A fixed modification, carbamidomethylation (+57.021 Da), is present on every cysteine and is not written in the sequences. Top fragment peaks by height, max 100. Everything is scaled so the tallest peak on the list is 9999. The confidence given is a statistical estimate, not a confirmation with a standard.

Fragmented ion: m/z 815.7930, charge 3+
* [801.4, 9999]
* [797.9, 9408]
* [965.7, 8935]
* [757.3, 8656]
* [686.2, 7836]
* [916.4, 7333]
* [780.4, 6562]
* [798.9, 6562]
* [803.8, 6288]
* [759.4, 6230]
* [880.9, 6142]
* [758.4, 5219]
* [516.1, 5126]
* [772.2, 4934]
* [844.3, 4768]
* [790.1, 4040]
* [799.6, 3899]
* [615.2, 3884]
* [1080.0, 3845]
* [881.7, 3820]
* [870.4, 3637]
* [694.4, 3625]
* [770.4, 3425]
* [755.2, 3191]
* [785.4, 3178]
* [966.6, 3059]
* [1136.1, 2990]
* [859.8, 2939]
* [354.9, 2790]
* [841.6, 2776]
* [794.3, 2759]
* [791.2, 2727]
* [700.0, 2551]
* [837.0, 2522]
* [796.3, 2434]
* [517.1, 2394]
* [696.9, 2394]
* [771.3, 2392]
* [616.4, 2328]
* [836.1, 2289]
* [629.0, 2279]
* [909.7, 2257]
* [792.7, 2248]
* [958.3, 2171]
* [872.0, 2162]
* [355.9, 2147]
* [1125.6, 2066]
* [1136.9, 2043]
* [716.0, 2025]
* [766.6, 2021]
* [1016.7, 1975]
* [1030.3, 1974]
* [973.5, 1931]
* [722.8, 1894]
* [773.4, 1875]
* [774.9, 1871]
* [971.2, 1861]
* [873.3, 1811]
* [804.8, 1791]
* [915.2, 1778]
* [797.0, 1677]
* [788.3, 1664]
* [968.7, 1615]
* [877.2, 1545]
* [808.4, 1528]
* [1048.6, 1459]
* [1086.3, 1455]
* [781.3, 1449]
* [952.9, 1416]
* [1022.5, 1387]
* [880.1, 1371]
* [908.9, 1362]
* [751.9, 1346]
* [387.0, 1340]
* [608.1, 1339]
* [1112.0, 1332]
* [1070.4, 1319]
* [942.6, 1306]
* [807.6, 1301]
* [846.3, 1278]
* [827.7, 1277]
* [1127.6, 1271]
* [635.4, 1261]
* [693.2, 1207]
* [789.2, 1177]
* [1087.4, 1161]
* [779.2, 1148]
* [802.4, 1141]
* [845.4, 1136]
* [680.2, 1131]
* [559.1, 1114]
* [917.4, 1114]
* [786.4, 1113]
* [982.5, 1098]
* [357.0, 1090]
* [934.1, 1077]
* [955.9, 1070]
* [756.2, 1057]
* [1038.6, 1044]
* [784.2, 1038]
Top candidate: LDSTVLSQPAIYVTSLAAVEVLR
Chance of being right: 70%
Other contenders: LDSTVISQPAIYVTSLAAVEVLR, probability 20%
The I/L forms fit the peaks equally well.
Observed mass: 2444.357 Da
Marked peaks, assuming the first:
387.0 → y3
615.2 → y5
686.2 → y6
757.3 → y7
870.4 → y8
801.4 → y15++
908.9 → y17++
844.3 → b8
694.4 → b13++
788.3 → b15++
880.9 → b17++
916.4 → b18++
1080.0 → b21++
1136.1 → b22++
516.1 → y4 or b5
965.7 → y18++ or b19++
758.4 → y7 isotope
845.4 → b8 isotope

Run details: The proteins underwent trypsin digestion. The technique used to fragment the peptides was CID. Fragments were measured at unit resolution, so match them within 0.5 m/z.